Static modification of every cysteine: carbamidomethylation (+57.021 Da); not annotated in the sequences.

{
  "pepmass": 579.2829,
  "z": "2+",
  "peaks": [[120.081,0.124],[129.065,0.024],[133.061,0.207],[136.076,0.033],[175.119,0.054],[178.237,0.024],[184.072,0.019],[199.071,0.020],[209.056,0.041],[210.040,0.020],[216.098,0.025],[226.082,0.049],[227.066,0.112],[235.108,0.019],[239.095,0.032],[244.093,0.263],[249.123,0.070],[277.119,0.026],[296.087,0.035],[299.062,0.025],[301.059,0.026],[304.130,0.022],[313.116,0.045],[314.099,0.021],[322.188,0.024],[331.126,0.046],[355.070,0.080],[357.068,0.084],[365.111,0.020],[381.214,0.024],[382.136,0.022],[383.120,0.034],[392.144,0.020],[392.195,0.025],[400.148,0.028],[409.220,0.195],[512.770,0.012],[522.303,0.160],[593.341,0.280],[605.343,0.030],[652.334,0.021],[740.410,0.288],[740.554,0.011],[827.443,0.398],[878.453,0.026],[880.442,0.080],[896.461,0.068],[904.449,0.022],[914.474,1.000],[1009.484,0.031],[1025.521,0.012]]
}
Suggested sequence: DQSSFAISFR
Posterior probability: 0.99
Mods: none
Elemental formula: C51H76N14O17
Share of listed intensity explained: 74%
Bond coverage: 8 of 9
Organism: Trichoplusia ni
Observed mass: 1156.551 Da
Order taken from the database: D1-Q2
Peak assignments: 914.474 = y8; 827.443 = y7; 740.410 = y6; 593.341 = y5; 244.093 = b2; 409.220 = y3; 522.303 = y4; 120.081 = F immonium; 227.066 = b2-NH3; 896.461 = y8-H2O; 175.119 = y1; 226.082 = b2-H2O; 331.126 = b3; 313.116 = b3-H2O; 400.148 = b4-H2O; 216.098 = a2; 392.195 = y3-NH3; 322.188 = y2; 314.099 = b3-NH3; 235.108 = internal SF; 512.770 = y9-H2O++

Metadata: The study covers Spodoptera frugiperda and Trichoplusia ni. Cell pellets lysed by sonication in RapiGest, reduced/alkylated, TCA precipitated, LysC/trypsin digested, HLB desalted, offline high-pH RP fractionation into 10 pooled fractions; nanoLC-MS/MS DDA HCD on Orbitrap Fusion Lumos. Conditions of this sample: strain: High Five; material: cells; extract: tryptic peptides, high pH reversed-phase prefractionated; method: MaxQuant Andromeda peak list, HCD FTMS. Proteolytic enzyme: trypsin. Processing: isotope clusters collapsed and converted to charge 1; other peaks left as measured.